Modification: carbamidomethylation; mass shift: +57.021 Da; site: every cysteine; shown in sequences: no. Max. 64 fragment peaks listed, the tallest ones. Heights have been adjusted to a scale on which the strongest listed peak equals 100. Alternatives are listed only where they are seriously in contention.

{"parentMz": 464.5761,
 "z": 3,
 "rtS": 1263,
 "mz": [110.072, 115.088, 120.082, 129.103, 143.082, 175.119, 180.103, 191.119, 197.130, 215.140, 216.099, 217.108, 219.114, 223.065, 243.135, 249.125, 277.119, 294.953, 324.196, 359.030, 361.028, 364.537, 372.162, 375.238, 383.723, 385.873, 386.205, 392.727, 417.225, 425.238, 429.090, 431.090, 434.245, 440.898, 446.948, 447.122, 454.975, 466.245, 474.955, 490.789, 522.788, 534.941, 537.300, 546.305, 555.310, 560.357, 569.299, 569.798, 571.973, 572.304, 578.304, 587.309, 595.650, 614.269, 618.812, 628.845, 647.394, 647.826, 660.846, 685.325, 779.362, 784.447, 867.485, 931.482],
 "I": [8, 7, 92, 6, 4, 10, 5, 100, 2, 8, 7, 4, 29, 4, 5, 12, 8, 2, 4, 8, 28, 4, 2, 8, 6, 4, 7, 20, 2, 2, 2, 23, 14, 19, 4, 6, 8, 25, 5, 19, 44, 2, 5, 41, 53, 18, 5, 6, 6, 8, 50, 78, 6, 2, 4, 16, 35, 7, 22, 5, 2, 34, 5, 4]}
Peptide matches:
1. AFELM[+15.9949]HSGKSIR (confident)
Chemical formula: C60H98N18O18S
Mass error: +2.7 ppm
Explained intensity: 75%
From protein: Alcohol dehydrogenase class-3 (ADH5, P11766)
Taxon: Homo sapiens
Precursor neutral mass: 1390.706 Da
Order not shown by the fragments: G8-K9, S10-I11
Marked peaks:
mz,ion
110.07,imm(H)
120.08,imm(F)
175.12,y1
191.12,a2
215.14,internal EL-CO
219.11,b2
243.14,internal EL
249.13,internal FE-CO
277.12,internal FE
324.20,y6++
375.24,y3
383.72,y7-H2O++
392.73,y7++
434.25,y8-CH4SO++
440.90,y11+++
466.25,y8++
490.79,y9-CH4SO++
522.79,y9++
555.31,y10-CH4SO++
560.36,y5
578.30,y10-H2O++
587.31,y10++
628.85,y11-CH4SO++
647.39,y6
660.85,y11++
784.45,y7
867.49,y8-CH4SO
931.48,y8

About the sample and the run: Sample from Homo sapiens. The enzyme used for digestion was trypsin. Peptides were fragmented with HCD.